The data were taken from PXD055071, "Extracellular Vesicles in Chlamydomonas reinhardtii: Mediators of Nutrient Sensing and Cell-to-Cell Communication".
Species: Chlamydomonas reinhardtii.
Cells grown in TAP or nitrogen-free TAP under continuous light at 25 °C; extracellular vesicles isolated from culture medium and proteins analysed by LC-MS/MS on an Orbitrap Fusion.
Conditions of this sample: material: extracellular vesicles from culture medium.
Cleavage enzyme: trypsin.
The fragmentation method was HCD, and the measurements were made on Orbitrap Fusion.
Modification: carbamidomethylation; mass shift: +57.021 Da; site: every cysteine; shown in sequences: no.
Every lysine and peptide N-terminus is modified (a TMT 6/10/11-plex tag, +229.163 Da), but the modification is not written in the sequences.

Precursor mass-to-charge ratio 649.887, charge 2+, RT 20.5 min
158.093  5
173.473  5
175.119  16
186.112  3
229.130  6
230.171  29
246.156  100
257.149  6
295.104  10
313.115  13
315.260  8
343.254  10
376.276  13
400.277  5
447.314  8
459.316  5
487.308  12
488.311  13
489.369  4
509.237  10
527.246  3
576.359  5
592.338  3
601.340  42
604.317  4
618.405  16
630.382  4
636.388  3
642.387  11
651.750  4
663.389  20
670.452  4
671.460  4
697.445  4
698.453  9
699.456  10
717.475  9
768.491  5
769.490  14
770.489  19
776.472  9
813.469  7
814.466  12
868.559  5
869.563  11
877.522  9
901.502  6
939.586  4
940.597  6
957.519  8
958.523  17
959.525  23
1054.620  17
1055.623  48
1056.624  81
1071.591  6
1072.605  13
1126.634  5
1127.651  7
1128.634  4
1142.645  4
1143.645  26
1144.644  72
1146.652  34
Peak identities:
y1 +R: 175.119
y2 +A: 246.156
b1 +L: 343.254
b2 +G: 400.277
b3 +S: 487.308
b5 +PI: 697.445
y1-NH3: 158.093
y2-NH3: 229.130
a1: 315.260
a3: 459.316
tag ion: 230.171
First choice: LGSPIAVADAR [99%]
Formula: C54[13C]4H100N15[15N]O17 | Theoretical neutral mass: 1297.7557 Da | Source protein: Uncharacterized protein (CHLRE_18g750047v5, A0A2K3CNK7) | Location: 864-874 | Measured neutral mass: 1297.759 Da